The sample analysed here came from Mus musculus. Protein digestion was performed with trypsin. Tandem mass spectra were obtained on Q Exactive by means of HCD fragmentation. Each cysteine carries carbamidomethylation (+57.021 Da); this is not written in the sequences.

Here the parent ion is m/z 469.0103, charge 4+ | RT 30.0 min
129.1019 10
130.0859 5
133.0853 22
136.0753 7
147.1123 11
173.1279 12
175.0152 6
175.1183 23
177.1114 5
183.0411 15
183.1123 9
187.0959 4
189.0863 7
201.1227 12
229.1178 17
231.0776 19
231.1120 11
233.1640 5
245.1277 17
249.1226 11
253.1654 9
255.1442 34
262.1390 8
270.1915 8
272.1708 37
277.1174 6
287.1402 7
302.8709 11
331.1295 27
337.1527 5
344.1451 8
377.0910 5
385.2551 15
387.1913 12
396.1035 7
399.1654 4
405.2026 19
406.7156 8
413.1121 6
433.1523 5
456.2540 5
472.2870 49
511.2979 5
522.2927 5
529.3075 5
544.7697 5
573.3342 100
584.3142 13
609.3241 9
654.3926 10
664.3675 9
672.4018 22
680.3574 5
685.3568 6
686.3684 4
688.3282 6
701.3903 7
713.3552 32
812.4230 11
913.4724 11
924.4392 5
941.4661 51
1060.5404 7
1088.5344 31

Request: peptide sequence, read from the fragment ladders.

Charge 4+ and m/z 469.0103 put the neutral mass of the precursor at 1872.012 Da.

y ions read from the C-terminal end; the starting point is water plus a proton (19.018):
y1 175.1183: +156.1005 = R
y2 272.1708: +97.0525 = P
y3 385.2551: +113.0843 = L/I
y4 472.2870: +87.0319 = S
y5 573.3342: +101.0472 = T
y6 672.4018: +99.0676 = V
Beyond the last y ion, up to the whole peptide (MH+): 1200.62 = unidentified residues

Beginning at a proton (1.007), read the b ions from the N-terminus:
b2 270.1915: +269.1842 = a gap consistent with L/I + R
b? 456.2540: +186.0625 = a gap consistent with W, or A + D, or E + G
b? 584.3142: +128.0602 = Q
b? 713.3552: +129.0410 = E
b? 812.4230: +99.0678 = V
b? 941.4661: +129.0431 = E
b? 1088.5344: +147.0683 = F

Between the cleavages of b 1088.5344 and y 672.4018, by the precursor mass: 113.09 = L/I

Partial sequence: [gap 269.1842][gap 186.0625]QEVEFLVTSLPR. Leu and Ile weigh the same, so both are written L.

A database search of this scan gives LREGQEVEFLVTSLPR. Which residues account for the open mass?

269.1842: LR, 269.185 by calculation
186.0625: EG, 186.064 by calculation
Its calculated mass is 1872.011 Da, and the precursor gives 1872.012.

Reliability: high
Fragment assignments:
mz,ion
573.3342,y5+
941.4661,b8+
472.2870,y4+
272.1708,y2+
255.1442,y2-NH3+
713.3552,b6+
1088.5344,b9+
175.1183,y1+
672.4018,y6+
229.1178,internal EV
385.2551,y3+
584.3142,b5+
201.1227,internal VT
173.1279,internal VT-CO
812.4230,b7+
913.4724,a8+
249.1226,internal EF-CO
654.3926,y6-H2O+
183.1123,internal VT-H2O
253.1654,b2-NH3+
406.7156,b7++
270.1915,b2+
1060.5404,a9+
189.0863,internal TS
277.1174,internal EF
685.3568,a6+
924.4392,b8-NH3+
522.2927,y9-H2O++
456.2540,b4+
544.7697,b9++